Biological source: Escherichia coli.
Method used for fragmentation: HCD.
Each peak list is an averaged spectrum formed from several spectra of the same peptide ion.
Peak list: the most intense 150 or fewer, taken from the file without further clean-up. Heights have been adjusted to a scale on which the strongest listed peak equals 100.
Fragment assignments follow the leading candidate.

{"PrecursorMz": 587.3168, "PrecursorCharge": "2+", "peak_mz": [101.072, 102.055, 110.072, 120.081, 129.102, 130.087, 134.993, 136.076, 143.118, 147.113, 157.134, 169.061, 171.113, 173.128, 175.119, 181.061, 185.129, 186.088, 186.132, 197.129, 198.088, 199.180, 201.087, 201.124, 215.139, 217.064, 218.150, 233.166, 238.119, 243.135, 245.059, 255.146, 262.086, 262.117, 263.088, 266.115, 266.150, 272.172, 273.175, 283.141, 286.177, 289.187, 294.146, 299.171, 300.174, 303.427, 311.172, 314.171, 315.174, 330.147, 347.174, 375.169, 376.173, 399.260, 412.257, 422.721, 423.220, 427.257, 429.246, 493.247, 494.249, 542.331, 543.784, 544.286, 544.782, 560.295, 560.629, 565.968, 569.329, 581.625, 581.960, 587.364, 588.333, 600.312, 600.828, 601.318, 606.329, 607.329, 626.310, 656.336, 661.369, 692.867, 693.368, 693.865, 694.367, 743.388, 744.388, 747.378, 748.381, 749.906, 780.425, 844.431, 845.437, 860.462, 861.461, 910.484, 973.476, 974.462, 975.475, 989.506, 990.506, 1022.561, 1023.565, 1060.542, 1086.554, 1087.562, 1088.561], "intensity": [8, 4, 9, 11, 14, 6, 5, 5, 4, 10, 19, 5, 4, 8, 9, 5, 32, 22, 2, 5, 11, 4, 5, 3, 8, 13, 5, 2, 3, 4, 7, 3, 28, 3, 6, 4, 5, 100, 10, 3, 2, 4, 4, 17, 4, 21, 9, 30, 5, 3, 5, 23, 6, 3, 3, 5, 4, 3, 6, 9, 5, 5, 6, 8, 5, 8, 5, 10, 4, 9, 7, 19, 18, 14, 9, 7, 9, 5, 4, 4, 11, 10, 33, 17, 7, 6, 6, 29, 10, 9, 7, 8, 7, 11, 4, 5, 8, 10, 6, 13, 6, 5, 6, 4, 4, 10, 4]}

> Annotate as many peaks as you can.
imm E at 102.06 | imm F at 120.08 | a2 at 157.13 | y1 at 175.12 | b2 at 185.13 | b2 M+1 at 186.13 | y2-17 at 255.15 | y2 at 272.17 | y2 M+1 at 273.18 | a3 at 286.18 | b3 at 314.17 | b3 M+1 at 315.17 | a4 at 399.26 | b4 at 427.26 | y5 at 600.31 | y5 M+1 at 601.32 | y6 at 747.38 | y6 M+1 at 748.38 | y7 at 860.46 | y7 M+1 at 861.46 | y8 at 989.51 | y8 M+1 at 990.51 | y9 at 1060.54

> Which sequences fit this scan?
LAEIFNVDPR
Estimated confidence: firm
Not ruled out: none

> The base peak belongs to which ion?
At m/z 272.172 the ion is y2, which denotes the last 2 residues (PR), charge 1+.